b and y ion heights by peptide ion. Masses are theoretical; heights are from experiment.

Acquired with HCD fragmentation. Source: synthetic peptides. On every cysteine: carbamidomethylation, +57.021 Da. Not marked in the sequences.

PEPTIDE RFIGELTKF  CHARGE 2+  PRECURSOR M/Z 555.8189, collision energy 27
166.09 7 y1
294.18 24 y2
302.17 1 b5++
304.18 1 b2
358.71 1 b6++
395.23 7 y3
409.23 4 b7++
417.26 4 b3
473.28 4 b8++
474.28 2 b4
508.31 3 y4
603.32 26 b5
694.38 1 y6
716.41 44 b6
807.46 1 y7
817.46 100 b7
945.55 9 b8
954.53 1 y8

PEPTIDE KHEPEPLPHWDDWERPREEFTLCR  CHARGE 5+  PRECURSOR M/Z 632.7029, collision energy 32
175.12 28 y1
246.63 1 b4++
266.16 12 b2
311.15 2 b5++
335.15 2 y2
359.68 32 b6++
395.20 12 b3
416.22 8 b7++
448.23 3 y3
455.23 4 y10+++
492.26 3 b4
549.28 4 y4
560.28 36 y12+++
598.62 14 y13+++
604.30 12 y9++
621.30 13 b5
636.96 4 y14+++
682.35 9 y10++
683.83 2 b11++
696.35 5 y5
698.99 35 y15+++
744.67 28 y16+++
777.02 100 y17+++
814.72 4 y18+++
831.44 8 b7
839.91 8 y12++
847.07 18 y19+++
897.42 5 y13++
922.43 8 y21+++
1047.98 5 y15++

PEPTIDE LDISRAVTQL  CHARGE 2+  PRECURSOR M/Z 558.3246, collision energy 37
132.10 59 y1
229.12 97 b2
260.16 19 y2
293.17 6 b5++
328.69 10 b6++
342.20 6 b3
361.21 16 y3
378.22 2 b7++
428.75 2 b8++
429.23 4 b4
585.34 62 b5
656.37 95 b6
687.41 14 y6
755.44 100 b7
774.45 96 y7
856.49 59 b8
887.53 100 y8
984.55 44 b9
1002.56 82 y9

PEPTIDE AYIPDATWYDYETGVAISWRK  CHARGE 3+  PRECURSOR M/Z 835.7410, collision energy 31
147.11 17 y1
235.11 100 b2
348.19 6 b3
489.29 7 y3
576.33 39 y4
689.41 18 y5
760.45 45 y6
794.39 17 y13++
887.43 9 y14++
916.54 24 y8
937.96 9 y15++
973.48 26 y16++
1017.58 32 y9
1030.99 14 y17++
1079.52 83 y18++
1146.63 24 y10
1309.69 23 y11
1424.72 29 y12
1587.78 30 y13
1773.86 10 y14

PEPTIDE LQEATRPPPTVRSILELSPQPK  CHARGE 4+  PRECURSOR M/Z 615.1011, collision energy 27
147.11 1 y1
235.14 1 y4++
242.15 18 b2
244.17 8 y2
350.19 1 b6++
371.19 2 b3
398.72 1 b7++
469.28 3 y4
553.99 1 b15+++
554.66 1 y15+++
556.31 2 y5
587.01 1 y16+++
669.39 1 y6
672.72 4 y18+++
696.40 18 y19+++
699.38 2 b6
739.42 100 y20+++
782.10 21 y21+++
782.96 1 y14++
831.48 1 y15++
880.01 2 y16++
895.00 1 b16++
951.54 1 b17++
995.06 1 b18++

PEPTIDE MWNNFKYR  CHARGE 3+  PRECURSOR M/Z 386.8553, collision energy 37
175.12 73 y1
233.64 2 y3++
307.18 5 y4++
318.13 4 b2
338.18 100 y2
364.20 6 y5++
421.22 5 y6++
466.28 51 y3
613.35 36 y4
727.39 38 y5
841.43 42 y6

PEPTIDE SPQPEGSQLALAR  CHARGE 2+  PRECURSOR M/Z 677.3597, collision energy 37
175.12 8 y1
185.09 11 b2
246.16 5 y2
313.15 8 b3
359.24 4 y3
410.20 1 b4
430.28 8 y4
521.29 7 y10++
539.25 1 b5
543.36 7 y5
585.32 1 y11++
596.27 1 b6
633.84 1 y12++
671.42 5 y6
758.45 5 y7
815.47 24 y8
944.52 14 y9
1041.57 100 y10
1169.63 8 y11
1179.60 1 b12

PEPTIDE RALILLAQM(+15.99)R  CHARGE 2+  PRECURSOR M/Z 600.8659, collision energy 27
175.12 100 y1
341.23 16 b3
374.21 23 y6++
454.31 26 b4
513.81 18 b9++
567.40 40 b5
634.33 16 y5
680.48 76 b6
747.42 21 y6
751.52 57 b7
860.50 13 y7
879.58 54 b8
1026.61 33 b9
1044.62 59 y9

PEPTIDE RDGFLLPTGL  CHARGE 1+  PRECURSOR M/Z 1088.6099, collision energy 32
290.17 8 y3
329.16 10 b3
387.22 100 y4
476.23 14 b4
500.31 25 y5
589.31 36 b5
702.39 81 b6
799.45 5 b7
900.49 13 b8
957.52 24 b9

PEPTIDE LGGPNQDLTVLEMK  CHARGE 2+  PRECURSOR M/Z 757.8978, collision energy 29
147.11 69 y1
171.11 27 b2
228.13 9 b3
278.15 76 y2
407.20 38 y3
439.23 9 b5
520.28 61 y4
619.35 35 y5
644.33 100 y11++
672.85 55 y12++
682.32 10 b7
701.36 25 y13++
720.40 64 y6
833.48 40 y7
948.51 83 y8
995.52 9 b10
1076.57 42 y9
1190.61 38 y10

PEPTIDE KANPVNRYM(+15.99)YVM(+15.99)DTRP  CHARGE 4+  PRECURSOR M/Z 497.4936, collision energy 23
116.07 16 y1
200.14 2 b2
255.66 7 b5++
272.17 2 y2
314.18 5 b3
318.14 12 y5++
364.19 9 b9+++
367.68 4 y6++
373.22 13 y3
411.24 15 b4
451.56 7 b11+++
472.26 5 b8++
488.25 52 y4
500.58 7 b12+++
545.78 56 b9++
624.63 4 b15+++
627.31 100 b10++
635.28 75 y5
676.84 32 b11++
734.35 3 y6
739.33 27 y11++

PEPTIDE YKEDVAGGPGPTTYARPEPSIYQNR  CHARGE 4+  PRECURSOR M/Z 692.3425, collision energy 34
175.12 14 y1
289.16 5 y2
290.65 3 y4++
292.17 11 b2
382.18 2 b7++
417.22 8 y3
421.21 8 b3
439.23 6 y7++
536.24 11 b4
552.28 2 y9++
580.28 20 y4
598.30 20 y15+++
630.33 5 y10++
635.30 12 b5
637.31 2 b13++
649.66 20 y17+++
662.99 8 b19+++
665.85 25 y11++
668.67 3 y18+++
692.00 3 b20+++
706.34 7 b6
711.36 2 y20+++
747.38 46 y12++
763.36 6 b7
780.40 8 y6
797.90 75 y13++
820.38 42 b8
832.41 5 b16++
848.43 61 y14++
877.45 22 y7
896.95 100 y15++
925.46 90 y16++
973.99 17 y17++
974.46 30 b10
1002.50 3 y18++
1031.01 9 y19++
1066.53 3 y20++
1103.55 16 y9